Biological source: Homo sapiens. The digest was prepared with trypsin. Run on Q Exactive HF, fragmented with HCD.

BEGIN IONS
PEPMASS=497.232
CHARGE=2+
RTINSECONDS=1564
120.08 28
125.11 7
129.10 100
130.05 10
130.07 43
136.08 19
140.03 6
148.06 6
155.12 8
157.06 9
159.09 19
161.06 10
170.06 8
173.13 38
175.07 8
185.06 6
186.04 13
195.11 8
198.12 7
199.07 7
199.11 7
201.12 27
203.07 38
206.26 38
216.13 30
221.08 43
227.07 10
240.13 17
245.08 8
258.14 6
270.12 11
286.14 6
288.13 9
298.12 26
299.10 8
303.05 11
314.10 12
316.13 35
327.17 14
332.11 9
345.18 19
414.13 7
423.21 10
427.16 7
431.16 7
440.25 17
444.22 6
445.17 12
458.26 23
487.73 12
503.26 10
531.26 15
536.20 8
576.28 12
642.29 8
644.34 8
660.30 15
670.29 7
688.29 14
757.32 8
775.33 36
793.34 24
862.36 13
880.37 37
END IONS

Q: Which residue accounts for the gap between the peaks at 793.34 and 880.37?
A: The residue mass of serine (S) is 87.03, which matches the gap of 87.03.

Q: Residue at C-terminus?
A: Serine, written S.

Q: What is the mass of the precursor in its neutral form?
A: The expression (m/z − 1.00728) × 2 evaluates to 992.449 Da.

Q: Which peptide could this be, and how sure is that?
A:
1. LSKEWEDS 0.98

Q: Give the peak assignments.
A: {"W immonium": 159.09, "a2": 173.13, "b2": 201.12, "y2-H2O": 203.07, "y2": 221.08, "int(SKE-H2O)": 327.17, "y3-H2O": 332.11, "int(SKE)": 345.18, "int(EWE-H2O)": 427.16, "int(WED)": 431.16, "b4-H2O": 440.25, "int(KEW)": 444.22, "int(EWE)": 445.17, "b4": 458.26, "int(SKEW)": 531.26, "y4": 536.20, "b5": 644.34, "y6-H2O": 775.33, "y6": 793.34, "y7-H2O": 862.36, "y7": 880.37}